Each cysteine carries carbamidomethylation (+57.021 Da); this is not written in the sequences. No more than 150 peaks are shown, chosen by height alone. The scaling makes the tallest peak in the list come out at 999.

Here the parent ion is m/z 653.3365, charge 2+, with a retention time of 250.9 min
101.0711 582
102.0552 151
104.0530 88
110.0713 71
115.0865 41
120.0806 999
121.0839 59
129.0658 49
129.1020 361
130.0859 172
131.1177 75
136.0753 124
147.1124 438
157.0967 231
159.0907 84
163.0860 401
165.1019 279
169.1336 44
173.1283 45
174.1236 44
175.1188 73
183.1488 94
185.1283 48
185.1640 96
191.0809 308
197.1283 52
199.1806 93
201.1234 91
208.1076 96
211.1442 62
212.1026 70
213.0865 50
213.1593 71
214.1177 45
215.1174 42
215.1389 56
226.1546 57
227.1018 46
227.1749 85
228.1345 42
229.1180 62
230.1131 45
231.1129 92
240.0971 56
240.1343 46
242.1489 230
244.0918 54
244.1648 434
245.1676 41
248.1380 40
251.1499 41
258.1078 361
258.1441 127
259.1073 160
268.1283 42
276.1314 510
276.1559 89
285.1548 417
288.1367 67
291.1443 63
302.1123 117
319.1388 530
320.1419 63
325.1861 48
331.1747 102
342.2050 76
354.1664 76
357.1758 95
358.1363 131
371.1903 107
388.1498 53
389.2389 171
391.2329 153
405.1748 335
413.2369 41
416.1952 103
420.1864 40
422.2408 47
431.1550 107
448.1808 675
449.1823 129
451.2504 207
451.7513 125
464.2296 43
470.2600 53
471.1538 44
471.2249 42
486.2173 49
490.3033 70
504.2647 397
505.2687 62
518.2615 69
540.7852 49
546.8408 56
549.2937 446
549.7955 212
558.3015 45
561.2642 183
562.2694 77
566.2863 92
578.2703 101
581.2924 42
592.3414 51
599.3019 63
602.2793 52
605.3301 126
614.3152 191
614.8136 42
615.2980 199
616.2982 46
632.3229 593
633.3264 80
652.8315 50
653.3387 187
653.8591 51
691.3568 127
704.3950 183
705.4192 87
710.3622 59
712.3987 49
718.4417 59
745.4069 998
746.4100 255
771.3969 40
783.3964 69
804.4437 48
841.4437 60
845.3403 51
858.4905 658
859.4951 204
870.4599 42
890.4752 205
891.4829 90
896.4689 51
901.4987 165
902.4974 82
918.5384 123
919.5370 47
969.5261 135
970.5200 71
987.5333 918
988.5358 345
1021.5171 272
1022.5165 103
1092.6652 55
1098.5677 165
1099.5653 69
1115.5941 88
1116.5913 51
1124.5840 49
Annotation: [(101.0711, "Q immonium"), (102.0552, "E immonium"), (120.0806, "F immonium"), (121.0839, "F immonium isotope"), (129.1020, "y1-H2O"), (130.0859, "y1-NH3"), (147.1124, "y1"), (163.0860, "a1"), (191.0809, "b1"), (199.1806, "int(LL-CO)"), (201.1234, "int(DL-CO)"), (227.1749, "int(LL)"), (229.1180, "int(DL)"), (230.1131, "int(QE-CO)"), (240.0971, "int(QE-H2O)"), (242.1489, "int(LQ)"), (244.0918, "int(QD)"), (258.1078, "int(QE)"), (258.1441, "y2-H2O"), (276.1559, "y2"), (291.1443, "a2"), (302.1123, "b2-NH3"), (319.1388, "b2"), (320.1419, "b2 isotope"), (357.1758, "int(LQD)"), (371.1903, "int(QEL)"), (389.2389, "y3"), (420.1864, "a3"), (431.1550, "b3-NH3"), (448.1808, "b3"), (449.1823, "b3 isotope"), (470.2600, "int(LLQD)"), (486.2173, "int(QDLE)"), (504.2647, "y4"), (505.2687, "y4 isotope"), (549.2937, "y9-H2O^2+"), (549.7955, "y9-H2O^2+ isotope"), (558.3015, "y9^2+"), (561.2642, "b4"), (562.2694, "b4 isotope"), (614.3152, "y5-H2O"), (615.2980, "y5-NH3"), (616.2982, "y5-NH3 isotope"), (632.3229, "y5"), (633.3264, "y5 isotope"), (653.3387, "p^2+"), (745.4069, "y6"), (746.4100, "y6 isotope"), (858.4905, "y7"), (859.4951, "y7 isotope"), (969.5261, "y8-H2O"), (987.5333, "y8"), (988.5358, "y8 isotope"), (1098.5677, "y9-NH3"), (1099.5653, "y9-NH3 isotope"), (1115.5941, "y9"), (1116.5913, "y9 isotope")]
Top hit: (+43.01)-FQELLQDLEK (0.99)
Mods: carbamylation on the N-terminus
Elemental formula: C58H92N14O20
Theoretical neutral mass: 1304.6612 Da
Intensity explained: 61%
Backbone bonds with an ion: 9 of 9
From protein: Large ribosomal subunit protein mL64 (GADD45GIP1, Q8TAE8)
Residues: 175-184
Organism: Homo sapiens

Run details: Sample: Homo sapiens. Conditions of this sample: material: cell line; strain: 59M. The proteins had been digested by trypsin. Fragmentation used: HCD.